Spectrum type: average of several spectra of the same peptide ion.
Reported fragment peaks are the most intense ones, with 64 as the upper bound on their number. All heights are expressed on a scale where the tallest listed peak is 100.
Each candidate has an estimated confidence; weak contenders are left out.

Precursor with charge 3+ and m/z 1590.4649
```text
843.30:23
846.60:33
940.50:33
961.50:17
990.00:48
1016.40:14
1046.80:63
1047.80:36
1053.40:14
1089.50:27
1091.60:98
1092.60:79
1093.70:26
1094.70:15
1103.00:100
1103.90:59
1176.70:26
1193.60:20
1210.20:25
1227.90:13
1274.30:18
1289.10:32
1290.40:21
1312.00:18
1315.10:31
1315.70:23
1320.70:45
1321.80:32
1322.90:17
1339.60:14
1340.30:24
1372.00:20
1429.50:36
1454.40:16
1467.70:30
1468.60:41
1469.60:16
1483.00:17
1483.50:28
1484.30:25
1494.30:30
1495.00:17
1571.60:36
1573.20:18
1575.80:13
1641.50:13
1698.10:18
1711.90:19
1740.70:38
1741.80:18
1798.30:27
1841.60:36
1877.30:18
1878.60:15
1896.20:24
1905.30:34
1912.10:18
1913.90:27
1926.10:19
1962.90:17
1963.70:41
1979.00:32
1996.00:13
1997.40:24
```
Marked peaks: 846.60 (y7), 940.50 (b19++), 961.50 (y8), 990.00 (b20++), 1016.40 (b10), 1046.80 (b21++), 1089.50 (y9), 1103.00 (b22++), 1176.70 (y10), 1227.90 (b35+++), 1274.30 (y22-H2O++), 1315.10 (b26++), 1339.60 (y23++), 1372.00 (b27++), 1429.50 (b28++), 1495.00 (b42+++), 1571.60 (y43+++), 1575.80 (b30++), 1740.70 (b33++), 1877.30 (y34++), 1905.30 (b36++), 1962.90 (b37++), 1979.00 (b20)
Suggested sequence: GLGHAVLC[+57.0215]AHPVVGDEPVAVILPDVILDEYESDLSQDNLAEMIR, 0.90
Modified residues: carbamidomethylation on C8
Elemental formula: C209H334N54O69S2
Cleavages seen: 16 of 43
Protein match: UTP--glucose-1-phosphate uridylyltransferase (galU, P0AEP3)
Taxon: Escherichia coli
Stretches of unproven order: L2-H10, P11-A19, P23-I26, E29-Y30, E31-D33, N38-M42, I43-R44

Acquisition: Biological source: Escherichia coli. Peptides were fragmented with CID. Low-resolution MS/MS; allow 0.5 m/z on fragment masses.